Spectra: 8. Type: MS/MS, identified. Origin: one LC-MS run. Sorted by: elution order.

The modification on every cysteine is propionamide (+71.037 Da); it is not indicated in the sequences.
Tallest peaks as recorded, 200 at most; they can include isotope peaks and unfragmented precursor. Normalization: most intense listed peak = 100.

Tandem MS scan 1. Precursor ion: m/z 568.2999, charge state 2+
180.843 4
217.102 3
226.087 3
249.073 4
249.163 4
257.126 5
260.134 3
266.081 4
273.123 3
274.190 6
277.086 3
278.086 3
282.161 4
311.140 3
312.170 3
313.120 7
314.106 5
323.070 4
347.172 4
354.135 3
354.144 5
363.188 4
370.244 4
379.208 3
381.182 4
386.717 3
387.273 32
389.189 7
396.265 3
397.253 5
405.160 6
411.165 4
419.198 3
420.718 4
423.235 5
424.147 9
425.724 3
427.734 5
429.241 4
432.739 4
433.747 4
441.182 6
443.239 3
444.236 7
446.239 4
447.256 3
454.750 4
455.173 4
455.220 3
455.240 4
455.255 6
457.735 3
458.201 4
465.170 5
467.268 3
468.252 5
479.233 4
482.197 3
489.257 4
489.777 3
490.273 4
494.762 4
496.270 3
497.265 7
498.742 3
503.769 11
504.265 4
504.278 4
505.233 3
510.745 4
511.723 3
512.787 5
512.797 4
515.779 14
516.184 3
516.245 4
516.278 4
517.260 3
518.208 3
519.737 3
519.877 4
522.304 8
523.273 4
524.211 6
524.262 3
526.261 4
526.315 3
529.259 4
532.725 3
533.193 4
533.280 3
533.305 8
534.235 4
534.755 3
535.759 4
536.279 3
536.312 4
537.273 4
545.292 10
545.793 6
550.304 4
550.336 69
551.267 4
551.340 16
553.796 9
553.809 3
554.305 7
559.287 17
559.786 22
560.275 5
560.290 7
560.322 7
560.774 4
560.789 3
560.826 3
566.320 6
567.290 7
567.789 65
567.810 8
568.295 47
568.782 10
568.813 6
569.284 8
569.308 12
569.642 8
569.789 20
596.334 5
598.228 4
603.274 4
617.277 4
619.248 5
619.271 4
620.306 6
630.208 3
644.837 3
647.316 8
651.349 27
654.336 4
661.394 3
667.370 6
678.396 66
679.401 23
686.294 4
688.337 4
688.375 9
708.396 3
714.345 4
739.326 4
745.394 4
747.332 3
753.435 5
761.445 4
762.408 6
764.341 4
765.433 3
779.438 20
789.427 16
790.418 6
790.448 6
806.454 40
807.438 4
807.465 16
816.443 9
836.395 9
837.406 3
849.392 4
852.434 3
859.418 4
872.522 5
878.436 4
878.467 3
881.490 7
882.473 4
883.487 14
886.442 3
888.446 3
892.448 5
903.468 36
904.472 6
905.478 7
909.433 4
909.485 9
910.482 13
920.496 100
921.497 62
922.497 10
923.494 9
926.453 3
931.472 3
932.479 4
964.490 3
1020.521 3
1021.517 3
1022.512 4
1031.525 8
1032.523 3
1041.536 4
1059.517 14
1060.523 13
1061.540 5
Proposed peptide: SQNQQYLVR (99%)
PTMs: none
Mass error: +6.2 ppm
Precursor neutral mass: 1134.585 Da
Marked peaks: int(QQ) = 257.126, y2 = 274.190, y3-NH3 = 370.244, y3 = 387.273, b4 = 458.201, y4-NH3 = 533.305, int(NQQY) = 534.235, y4 = 550.336, y4 iso1 = 551.340, precursor-H2O²⁺ = 559.287, precursor-NH3²⁺ = 559.786, precursor-NH3²⁺ iso1 = 560.290, precursor-NH3²⁺ iso2 = 560.789, precursor²⁺ = 568.295, y5 = 678.396, y5 iso1 = 679.401, y6-NH3 = 789.427, y6 = 806.454, y7-NH3 = 903.468, y7-NH3 iso1 = 904.472, y7 = 920.496, y7 iso1 = 921.497, y7 iso2 = 922.497, y7 iso3 = 923.494, y8-NH3 = 1031.525, y8-NH3 iso1 = 1032.523

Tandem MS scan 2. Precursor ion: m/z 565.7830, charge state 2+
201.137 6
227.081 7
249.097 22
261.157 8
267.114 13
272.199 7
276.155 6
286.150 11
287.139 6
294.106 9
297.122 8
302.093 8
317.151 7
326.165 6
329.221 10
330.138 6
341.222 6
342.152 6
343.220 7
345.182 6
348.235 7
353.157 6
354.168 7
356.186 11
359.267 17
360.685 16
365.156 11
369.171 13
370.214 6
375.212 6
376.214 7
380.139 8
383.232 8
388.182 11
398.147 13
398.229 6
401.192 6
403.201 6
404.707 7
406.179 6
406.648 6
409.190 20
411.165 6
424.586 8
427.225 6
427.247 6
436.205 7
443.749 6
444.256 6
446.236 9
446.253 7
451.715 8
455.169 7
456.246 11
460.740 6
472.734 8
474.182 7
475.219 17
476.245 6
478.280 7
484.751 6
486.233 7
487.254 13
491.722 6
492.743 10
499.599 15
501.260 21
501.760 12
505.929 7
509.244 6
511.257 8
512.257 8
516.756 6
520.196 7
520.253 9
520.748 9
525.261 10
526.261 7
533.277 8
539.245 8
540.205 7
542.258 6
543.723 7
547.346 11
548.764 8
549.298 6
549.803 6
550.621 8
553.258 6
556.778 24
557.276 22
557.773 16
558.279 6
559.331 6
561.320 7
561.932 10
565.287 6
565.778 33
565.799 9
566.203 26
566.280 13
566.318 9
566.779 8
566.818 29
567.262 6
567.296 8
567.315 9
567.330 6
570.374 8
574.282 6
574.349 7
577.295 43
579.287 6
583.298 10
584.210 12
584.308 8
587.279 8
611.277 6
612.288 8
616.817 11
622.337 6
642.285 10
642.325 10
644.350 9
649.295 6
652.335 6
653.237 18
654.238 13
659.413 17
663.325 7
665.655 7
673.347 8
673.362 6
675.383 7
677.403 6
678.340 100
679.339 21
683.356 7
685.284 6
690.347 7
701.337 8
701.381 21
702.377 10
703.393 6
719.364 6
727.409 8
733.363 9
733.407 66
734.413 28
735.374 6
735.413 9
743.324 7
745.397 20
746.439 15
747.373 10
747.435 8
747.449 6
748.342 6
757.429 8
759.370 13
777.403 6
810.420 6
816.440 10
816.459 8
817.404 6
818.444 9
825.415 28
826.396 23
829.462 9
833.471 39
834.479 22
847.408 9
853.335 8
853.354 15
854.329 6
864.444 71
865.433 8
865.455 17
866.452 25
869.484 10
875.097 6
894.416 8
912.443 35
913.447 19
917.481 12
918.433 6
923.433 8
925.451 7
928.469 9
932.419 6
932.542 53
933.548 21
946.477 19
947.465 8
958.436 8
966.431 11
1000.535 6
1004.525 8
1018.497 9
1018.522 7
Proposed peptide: EHMGESLSLK (99%)
PTMs: none
Mass error: +6.8 ppm
Species: Homo sapiens
Precursor neutral mass: 1129.551 Da
Marked peaks: b2-H2O = 249.097, b2 = 267.114, y3-H2O = 329.221, b3-H2O = 380.139, b3 = 398.147, b4 = 455.169, y9-NH3²⁺ = 492.743, y9²⁺ = 501.260, y9²⁺ iso1 = 501.760, y5 = 547.346, precursor-H2O²⁺ = 556.778, precursor-H2O²⁺ iso1 = 557.276, precursor-H2O²⁺ iso2 = 557.773, precursor-H2O²⁺ iso3 = 558.279, precursor²⁺ = 565.778, precursor²⁺ iso1 = 566.280, precursor²⁺ iso2 = 566.779, b5 = 584.210, b6-H2O = 653.237, b6-H2O iso1 = 654.238, y7 = 733.407, y7 iso1 = 734.413, y7 iso2 = 735.413, y8-NH3 = 847.408, b8-H2O = 853.354, y8 = 864.444, y8 iso1 = 865.455, b9-H2O = 966.431
Probably mixed in: GYSFTTTAER [z=2] - y4 = 476.245, y5 = 577.295, y6 = 678.340, y8 = 912.443

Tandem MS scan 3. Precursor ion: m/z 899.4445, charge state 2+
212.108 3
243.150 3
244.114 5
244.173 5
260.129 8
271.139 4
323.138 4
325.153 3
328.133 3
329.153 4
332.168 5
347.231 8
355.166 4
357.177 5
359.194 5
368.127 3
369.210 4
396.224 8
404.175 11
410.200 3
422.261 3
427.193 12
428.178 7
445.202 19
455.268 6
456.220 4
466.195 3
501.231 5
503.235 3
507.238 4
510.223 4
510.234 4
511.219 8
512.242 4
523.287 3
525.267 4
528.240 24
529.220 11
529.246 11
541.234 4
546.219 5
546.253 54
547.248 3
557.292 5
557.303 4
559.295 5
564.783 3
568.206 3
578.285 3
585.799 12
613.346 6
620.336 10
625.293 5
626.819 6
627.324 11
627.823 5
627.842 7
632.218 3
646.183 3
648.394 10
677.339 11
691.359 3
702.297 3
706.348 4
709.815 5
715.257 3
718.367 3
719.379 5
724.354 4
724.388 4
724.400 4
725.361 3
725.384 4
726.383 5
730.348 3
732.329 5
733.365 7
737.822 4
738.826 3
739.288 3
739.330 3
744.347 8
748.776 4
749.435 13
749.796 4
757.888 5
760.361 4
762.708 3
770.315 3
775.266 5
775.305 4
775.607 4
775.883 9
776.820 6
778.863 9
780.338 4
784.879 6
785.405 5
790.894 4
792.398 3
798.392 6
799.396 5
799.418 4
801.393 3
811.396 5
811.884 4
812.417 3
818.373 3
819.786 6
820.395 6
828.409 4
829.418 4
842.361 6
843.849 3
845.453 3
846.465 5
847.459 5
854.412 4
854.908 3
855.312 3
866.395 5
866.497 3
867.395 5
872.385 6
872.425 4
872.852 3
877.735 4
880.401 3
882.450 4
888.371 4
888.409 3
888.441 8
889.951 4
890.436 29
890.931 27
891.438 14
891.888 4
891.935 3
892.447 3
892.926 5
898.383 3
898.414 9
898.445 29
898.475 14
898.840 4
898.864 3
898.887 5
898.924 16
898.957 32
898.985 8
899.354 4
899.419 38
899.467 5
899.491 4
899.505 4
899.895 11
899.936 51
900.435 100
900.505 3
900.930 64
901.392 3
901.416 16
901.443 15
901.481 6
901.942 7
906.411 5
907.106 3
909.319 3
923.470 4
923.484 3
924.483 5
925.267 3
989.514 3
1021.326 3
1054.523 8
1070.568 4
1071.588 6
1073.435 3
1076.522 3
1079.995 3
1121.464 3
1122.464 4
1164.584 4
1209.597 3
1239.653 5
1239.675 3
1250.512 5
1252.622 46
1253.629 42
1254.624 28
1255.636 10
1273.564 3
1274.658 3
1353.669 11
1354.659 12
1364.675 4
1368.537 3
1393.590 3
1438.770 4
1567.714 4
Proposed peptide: AASSQTPTMCTTTVTVK (99%)
PTMs: only the fixed ones
Mass error: +5.3 ppm
Species: Homo sapiens
Precursor neutral mass: 1796.874 Da
Marked peaks: y3 = 347.231, int(SSQT) = 404.175, b5-H2O = 427.193, b5-NH3 = 428.178, b5 = 445.202, b6-H2O = 528.240, b6-NH3 = 529.220, b6-H2O iso1 = 529.246, b6 = 546.253, y10²⁺ = 578.285, b7-H2O = 625.293, y11²⁺ = 626.819, y6 = 648.394, y12²⁺ = 677.339, b8 = 744.347, y7 = 749.435, y14-H2O²⁺ = 775.883, y14²⁺ = 784.879, y15²⁺ = 828.409, precursor-H2O²⁺ = 890.436, precursor-H2O²⁺ iso1 = 890.931, precursor-H2O²⁺ iso2 = 891.438, precursor-H2O²⁺ iso3 = 891.935, y8 = 923.484, y9 = 1054.523, y11 = 1252.622, y11 iso1 = 1253.629, y11 iso2 = 1254.624, y11 iso3 = 1255.636, y12 = 1353.669

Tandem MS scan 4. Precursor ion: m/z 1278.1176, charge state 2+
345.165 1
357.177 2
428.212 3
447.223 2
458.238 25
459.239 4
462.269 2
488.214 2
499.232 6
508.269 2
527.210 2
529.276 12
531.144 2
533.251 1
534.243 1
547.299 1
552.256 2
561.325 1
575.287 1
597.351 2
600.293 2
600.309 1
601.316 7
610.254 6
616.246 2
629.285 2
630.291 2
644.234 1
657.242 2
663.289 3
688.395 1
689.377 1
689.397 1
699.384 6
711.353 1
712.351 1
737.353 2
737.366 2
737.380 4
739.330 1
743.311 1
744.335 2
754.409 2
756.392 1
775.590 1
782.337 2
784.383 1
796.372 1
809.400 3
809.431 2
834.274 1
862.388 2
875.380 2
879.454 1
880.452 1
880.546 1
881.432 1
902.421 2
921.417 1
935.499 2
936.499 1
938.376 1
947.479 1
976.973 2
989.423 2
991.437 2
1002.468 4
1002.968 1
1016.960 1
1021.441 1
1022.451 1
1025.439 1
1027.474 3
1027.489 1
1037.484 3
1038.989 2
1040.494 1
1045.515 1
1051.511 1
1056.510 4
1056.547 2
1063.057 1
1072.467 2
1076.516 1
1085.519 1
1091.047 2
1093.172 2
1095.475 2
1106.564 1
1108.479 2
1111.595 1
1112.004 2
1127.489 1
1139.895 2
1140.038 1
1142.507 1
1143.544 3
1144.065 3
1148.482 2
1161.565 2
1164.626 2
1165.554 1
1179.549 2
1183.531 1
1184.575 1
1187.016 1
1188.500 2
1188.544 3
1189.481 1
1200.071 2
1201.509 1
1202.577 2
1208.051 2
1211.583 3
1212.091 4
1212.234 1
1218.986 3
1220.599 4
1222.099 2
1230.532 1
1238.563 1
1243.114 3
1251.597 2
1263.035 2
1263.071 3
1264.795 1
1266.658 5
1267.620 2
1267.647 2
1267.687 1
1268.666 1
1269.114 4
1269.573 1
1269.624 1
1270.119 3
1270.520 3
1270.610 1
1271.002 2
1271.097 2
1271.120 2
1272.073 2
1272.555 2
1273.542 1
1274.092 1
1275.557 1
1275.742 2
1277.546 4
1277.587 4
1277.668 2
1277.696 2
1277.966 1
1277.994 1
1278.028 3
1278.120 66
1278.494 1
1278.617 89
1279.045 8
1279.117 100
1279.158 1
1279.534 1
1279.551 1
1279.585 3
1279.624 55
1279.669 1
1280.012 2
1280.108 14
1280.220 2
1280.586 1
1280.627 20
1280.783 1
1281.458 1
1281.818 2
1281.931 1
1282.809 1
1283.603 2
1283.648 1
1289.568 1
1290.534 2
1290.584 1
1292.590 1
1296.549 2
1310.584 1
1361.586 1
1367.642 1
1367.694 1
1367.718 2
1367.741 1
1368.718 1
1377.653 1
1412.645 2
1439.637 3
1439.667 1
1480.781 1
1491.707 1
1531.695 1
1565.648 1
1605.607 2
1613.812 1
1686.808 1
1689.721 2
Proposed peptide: TGLCSPEDNSLTPLLDEVAAPEGR (90%)
PTMs: only the fixed ones
Mass error: -0.6 ppm
Species: Homo sapiens
Precursor neutral mass: 2554.221 Da
Marked peaks: y4 = 458.238, y4 iso1 = 459.239, y5 = 529.276, y6 = 600.309, b6 = 630.291, y7 = 699.384, y10 = 1056.547, b11 = 1188.500, y12 = 1266.658, precursor-H2O²⁺ = 1269.114, precursor-H2O²⁺ iso1 = 1269.624, precursor-H2O²⁺ iso2 = 1270.119, precursor-H2O²⁺ iso3 = 1270.610, b12-NH3 = 1272.555, precursor²⁺ = 1278.120, precursor²⁺ iso1 = 1278.617, precursor²⁺ iso2 = 1279.117, b12 = 1289.568, y13 = 1367.718, y13 iso1 = 1368.718, y14 = 1480.781

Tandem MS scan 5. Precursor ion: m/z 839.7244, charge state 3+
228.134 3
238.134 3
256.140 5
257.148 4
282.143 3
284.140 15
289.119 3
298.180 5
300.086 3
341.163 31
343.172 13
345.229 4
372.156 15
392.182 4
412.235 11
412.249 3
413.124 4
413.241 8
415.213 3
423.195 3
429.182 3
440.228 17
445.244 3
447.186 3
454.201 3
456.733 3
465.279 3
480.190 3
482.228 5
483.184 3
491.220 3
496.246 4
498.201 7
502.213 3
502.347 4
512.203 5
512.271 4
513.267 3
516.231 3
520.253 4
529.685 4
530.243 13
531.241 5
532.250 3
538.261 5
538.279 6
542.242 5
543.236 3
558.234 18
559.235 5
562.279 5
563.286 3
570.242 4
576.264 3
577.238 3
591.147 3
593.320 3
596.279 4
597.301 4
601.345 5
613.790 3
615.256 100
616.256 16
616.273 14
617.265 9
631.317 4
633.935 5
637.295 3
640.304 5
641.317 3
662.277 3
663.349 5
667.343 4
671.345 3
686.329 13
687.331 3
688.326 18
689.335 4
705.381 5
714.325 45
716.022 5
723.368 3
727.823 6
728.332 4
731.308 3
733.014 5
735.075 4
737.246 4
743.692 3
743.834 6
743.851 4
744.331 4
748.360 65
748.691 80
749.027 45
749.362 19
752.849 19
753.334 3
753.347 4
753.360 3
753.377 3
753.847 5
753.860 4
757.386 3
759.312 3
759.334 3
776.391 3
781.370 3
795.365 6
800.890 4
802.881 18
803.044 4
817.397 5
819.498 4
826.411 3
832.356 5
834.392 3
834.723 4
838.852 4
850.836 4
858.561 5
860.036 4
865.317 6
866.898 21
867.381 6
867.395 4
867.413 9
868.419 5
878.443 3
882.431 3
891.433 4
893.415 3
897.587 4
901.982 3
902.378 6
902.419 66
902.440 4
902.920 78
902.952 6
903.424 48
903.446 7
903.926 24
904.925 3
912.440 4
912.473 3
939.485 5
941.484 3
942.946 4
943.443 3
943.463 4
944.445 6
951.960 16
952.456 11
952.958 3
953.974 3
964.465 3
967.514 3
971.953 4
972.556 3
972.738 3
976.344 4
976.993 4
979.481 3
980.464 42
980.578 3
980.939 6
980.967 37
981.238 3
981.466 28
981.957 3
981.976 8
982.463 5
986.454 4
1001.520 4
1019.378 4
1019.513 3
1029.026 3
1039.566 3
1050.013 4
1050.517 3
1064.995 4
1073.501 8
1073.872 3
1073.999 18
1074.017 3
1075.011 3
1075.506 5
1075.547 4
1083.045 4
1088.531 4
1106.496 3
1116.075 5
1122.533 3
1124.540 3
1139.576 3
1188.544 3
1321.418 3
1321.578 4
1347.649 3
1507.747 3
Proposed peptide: [-17.0265]-QYPWGVAEVENGEHCDFTILR (90%)
PTMs: cyclisation to pyroglutamate on the N-terminus
Mass error: +3.3 ppm
Species: Homo sapiens
Precursor neutral mass: 2516.151 Da
Marked peaks: int(GVA) = 228.134, int(PW) = 284.140, int(PWG) = 341.163, b3 = 372.156, int(PWGV) = 440.228, a4 = 530.243, b4 = 558.234, b4 iso1 = 559.235, b5 = 615.256, b5 iso1 = 616.256, b5 iso2 = 617.265, int(PWGVAE) = 640.304, a6 = 686.329, a6 iso1 = 687.331, y11²⁺ = 688.326, b6 = 714.325, y12-H2O²⁺ = 743.834, y12-H2O²⁺ iso1 = 744.331, y19³⁺ = 748.360, y19³⁺ iso1 = 748.691, y19³⁺ iso2 = 749.027, y19³⁺ iso3 = 749.362, y12²⁺ = 752.849, y12²⁺ iso1 = 753.347, y12²⁺ iso2 = 753.847, y14²⁺ = 866.898, y14²⁺ iso1 = 867.395, y15-H2O²⁺ = 893.415, y15²⁺ = 902.419, y15²⁺ iso1 = 902.920, y15²⁺ iso2 = 903.424, y15²⁺ iso3 = 903.926, y16-H2O²⁺ = 942.946, y16-H2O²⁺ iso1 = 943.443, y16²⁺ = 951.960, y16²⁺ iso1 = 952.456, y16²⁺ iso2 = 952.958, y17-NH3²⁺ = 971.953, y17²⁺ = 980.464, y17²⁺ iso1 = 980.967, y17²⁺ iso2 = 981.466, y17²⁺ iso3 = 981.976, y18-NH3²⁺ = 1064.995, y18²⁺ = 1073.501, y18²⁺ iso1 = 1073.999, y8 = 1075.547

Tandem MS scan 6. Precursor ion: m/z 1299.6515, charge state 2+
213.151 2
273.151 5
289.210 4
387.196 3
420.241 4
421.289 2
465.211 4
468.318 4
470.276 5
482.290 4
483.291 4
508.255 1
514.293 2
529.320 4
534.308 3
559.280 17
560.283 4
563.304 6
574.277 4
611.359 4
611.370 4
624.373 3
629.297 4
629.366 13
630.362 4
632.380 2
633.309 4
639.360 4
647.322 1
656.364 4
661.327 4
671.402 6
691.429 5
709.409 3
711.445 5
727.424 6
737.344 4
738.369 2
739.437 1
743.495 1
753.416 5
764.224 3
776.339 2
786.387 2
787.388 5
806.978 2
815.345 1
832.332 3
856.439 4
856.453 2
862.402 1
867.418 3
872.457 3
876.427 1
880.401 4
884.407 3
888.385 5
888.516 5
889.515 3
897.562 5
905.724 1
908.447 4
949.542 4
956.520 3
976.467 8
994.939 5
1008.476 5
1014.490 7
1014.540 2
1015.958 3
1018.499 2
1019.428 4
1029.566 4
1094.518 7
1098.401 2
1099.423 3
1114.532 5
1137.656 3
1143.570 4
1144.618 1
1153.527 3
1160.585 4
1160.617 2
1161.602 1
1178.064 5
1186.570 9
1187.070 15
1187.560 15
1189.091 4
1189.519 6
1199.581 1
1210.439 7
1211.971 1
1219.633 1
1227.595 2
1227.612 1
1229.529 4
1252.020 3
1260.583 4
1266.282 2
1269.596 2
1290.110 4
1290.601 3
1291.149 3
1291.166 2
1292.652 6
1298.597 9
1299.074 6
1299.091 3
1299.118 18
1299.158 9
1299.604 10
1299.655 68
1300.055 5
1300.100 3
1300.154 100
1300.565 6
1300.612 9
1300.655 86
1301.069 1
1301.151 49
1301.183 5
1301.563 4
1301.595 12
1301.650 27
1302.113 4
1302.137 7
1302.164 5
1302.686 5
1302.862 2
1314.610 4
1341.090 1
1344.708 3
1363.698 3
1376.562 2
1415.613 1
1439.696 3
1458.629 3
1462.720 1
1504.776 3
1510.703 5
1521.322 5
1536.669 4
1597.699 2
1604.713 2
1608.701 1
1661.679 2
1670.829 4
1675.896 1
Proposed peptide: LLPASFPCIFGPGENQPLSPEASR (90%)
PTMs: only the fixed ones
Mass error: -2.4 ppm
Species: Homo sapiens
Precursor neutral mass: 2597.288 Da
Marked peaks: y5 = 559.280, y5 iso1 = 560.283, b6-H2O = 611.359, b6 = 629.366, y8 = 856.453, y18-H2O²⁺ = 976.467, b10 = 1160.617, y22-NH3²⁺ = 1178.064, y22²⁺ = 1186.570, y22²⁺ iso1 = 1187.070, y11 = 1227.595, precursor-NH3²⁺ = 1291.149, precursor²⁺ = 1299.655, precursor²⁺ iso1 = 1300.154, precursor²⁺ iso2 = 1300.655, precursor²⁺ iso3 = 1301.151

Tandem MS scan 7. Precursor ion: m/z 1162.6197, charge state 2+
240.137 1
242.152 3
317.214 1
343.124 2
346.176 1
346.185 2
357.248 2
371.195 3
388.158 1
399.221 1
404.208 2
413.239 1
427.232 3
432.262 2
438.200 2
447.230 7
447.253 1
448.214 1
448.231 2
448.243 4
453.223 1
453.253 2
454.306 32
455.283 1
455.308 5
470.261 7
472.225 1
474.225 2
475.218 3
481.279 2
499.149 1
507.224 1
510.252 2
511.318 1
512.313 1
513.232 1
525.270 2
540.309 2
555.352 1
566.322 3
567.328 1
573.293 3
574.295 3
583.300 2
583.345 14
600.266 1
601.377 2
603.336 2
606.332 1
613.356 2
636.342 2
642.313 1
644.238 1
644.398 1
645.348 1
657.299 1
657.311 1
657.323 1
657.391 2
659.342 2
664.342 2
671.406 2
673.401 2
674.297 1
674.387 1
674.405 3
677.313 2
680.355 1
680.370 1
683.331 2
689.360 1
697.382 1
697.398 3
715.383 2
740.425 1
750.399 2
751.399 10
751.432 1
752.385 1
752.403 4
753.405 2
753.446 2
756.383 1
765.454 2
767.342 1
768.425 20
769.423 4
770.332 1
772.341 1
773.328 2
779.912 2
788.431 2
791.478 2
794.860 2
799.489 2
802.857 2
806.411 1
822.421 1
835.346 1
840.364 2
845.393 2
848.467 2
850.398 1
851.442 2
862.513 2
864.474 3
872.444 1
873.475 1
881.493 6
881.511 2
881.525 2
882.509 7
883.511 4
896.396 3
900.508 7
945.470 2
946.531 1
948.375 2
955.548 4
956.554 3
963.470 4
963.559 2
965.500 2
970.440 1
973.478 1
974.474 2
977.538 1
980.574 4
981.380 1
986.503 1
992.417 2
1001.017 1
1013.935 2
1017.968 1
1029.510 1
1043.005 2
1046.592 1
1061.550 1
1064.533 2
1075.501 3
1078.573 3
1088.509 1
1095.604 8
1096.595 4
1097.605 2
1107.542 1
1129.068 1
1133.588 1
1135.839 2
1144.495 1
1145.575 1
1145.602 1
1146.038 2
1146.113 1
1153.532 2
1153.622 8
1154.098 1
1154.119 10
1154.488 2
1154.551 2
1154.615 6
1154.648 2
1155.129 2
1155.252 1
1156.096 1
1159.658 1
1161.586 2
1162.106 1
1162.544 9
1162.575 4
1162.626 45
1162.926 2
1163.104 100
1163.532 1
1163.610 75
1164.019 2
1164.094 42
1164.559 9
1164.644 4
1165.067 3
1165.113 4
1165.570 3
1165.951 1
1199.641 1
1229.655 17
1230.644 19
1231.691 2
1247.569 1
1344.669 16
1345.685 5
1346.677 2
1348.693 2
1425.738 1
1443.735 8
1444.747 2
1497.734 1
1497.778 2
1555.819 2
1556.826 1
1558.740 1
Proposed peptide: QLEVINAIVDPSGSLDLLTGNR (99%)
PTMs: none
Mass error: -5.8 ppm
Species: Homo sapiens
Precursor neutral mass: 2323.225 Da
Marked peaks: b2 = 242.152, y3 = 346.185, b3 = 371.195, y4 = 447.230, y4 iso1 = 448.231, int(LEVI) = 455.283, b4 = 470.261, a5 = 555.352, b5-NH3 = 566.322, b5-NH3 iso1 = 567.328, b5 = 583.345, y12-H2O²⁺ = 606.332, y13-NH3²⁺ = 664.342, y6 = 673.401, b6-NH3 = 680.355, b6 = 697.398, b7-NH3 = 751.399, b7-NH3 iso1 = 752.403, b7-NH3 iso2 = 753.405, b7 = 768.425, b7 iso1 = 769.423, y7 = 788.431, b8-NH3 = 864.474, b8 = 881.511, b9-NH3 = 963.559, y19²⁺ = 977.538, b9 = 980.574, b10-NH3 = 1078.573, b10 = 1095.604, precursor-H2O²⁺ = 1153.622, precursor-NH3²⁺ = 1154.098, precursor-H2O²⁺ iso1 = 1154.119, precursor-H2O²⁺ iso2 = 1154.615, precursor²⁺ = 1162.626, y12 = 1229.655, y13 = 1344.669, y14-H2O = 1425.738, y14 = 1443.735, y14 iso1 = 1444.747

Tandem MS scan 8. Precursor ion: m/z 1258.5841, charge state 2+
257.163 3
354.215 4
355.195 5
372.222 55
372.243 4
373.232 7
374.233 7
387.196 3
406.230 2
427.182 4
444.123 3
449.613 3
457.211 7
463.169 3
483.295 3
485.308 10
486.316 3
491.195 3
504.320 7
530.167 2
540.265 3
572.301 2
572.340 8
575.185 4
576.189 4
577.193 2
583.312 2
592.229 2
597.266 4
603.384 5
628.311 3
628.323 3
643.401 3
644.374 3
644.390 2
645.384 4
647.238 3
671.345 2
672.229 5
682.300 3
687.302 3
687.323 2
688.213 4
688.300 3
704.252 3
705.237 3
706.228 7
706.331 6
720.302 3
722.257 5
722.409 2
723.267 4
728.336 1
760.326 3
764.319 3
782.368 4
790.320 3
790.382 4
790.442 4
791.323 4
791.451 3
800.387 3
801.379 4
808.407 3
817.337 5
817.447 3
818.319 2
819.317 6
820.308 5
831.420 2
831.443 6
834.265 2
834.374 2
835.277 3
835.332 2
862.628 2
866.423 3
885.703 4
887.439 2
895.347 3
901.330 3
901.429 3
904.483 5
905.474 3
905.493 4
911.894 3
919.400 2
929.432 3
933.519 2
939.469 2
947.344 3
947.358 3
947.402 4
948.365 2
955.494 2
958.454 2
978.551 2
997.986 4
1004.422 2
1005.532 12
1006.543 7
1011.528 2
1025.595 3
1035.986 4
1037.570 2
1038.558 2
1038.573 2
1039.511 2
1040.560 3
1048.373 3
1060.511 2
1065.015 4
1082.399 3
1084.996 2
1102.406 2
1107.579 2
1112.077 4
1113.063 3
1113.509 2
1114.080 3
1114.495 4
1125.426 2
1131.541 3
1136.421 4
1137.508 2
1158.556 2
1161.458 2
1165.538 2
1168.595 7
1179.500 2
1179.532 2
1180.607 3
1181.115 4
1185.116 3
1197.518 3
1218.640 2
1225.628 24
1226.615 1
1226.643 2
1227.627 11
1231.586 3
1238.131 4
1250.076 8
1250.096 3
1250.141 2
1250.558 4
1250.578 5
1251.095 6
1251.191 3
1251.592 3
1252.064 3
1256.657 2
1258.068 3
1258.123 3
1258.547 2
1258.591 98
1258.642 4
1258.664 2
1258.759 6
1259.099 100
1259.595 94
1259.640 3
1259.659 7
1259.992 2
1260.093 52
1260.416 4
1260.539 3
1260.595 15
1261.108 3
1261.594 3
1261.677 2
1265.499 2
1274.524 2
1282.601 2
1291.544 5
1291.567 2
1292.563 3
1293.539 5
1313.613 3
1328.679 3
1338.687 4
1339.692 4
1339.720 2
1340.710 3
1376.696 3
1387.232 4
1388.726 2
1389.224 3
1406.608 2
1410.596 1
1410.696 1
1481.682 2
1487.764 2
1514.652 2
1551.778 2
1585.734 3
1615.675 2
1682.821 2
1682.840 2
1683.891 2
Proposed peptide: GCDNNFIEDVLGYTNFASIPQK (99%)
PTMs: only the fixed ones
Mass error: -6.1 ppm
Species: Homo sapiens
Precursor neutral mass: 2515.154 Da
Marked peaks: y3-NH3 = 355.195, y3 = 372.222, b4-NH3 = 444.123, y4 = 485.308, y5 = 572.340, b5 = 575.185, b6-H2O = 704.252, b6-NH3 = 705.237, b6 = 722.257, y7 = 790.442, y7 iso1 = 791.451, b7-H2O = 817.337, b7-NH3 = 818.319, b7 = 835.332, y8 = 904.483, y8 iso1 = 905.493, b8-NH3 = 947.358, b8-NH3 iso1 = 948.365, y9 = 1005.532, y9 iso1 = 1006.543, b10-NH3 = 1161.458, y10 = 1168.595, y11 = 1225.628, precursor-NH3²⁺ = 1250.076, precursor²⁺ = 1258.591, b11-NH3 = 1274.524, b11 = 1291.544, y12 = 1338.687, y12 iso1 = 1339.692

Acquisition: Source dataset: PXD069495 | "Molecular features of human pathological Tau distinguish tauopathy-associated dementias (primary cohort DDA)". The biological source of the sample is Homo sapiens. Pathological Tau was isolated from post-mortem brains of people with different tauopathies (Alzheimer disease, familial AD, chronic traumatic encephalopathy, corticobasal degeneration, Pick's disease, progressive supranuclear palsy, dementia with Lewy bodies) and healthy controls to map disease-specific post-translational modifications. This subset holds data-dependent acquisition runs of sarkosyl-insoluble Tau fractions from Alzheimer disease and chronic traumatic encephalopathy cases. Conditions of this sample: material: cerebral cortex; clinical group: chronic traumatic encephalopathy; extract: sarkosyl-insoluble fraction. Digestion: trypsin. The measurements were made on timsTOF Pro.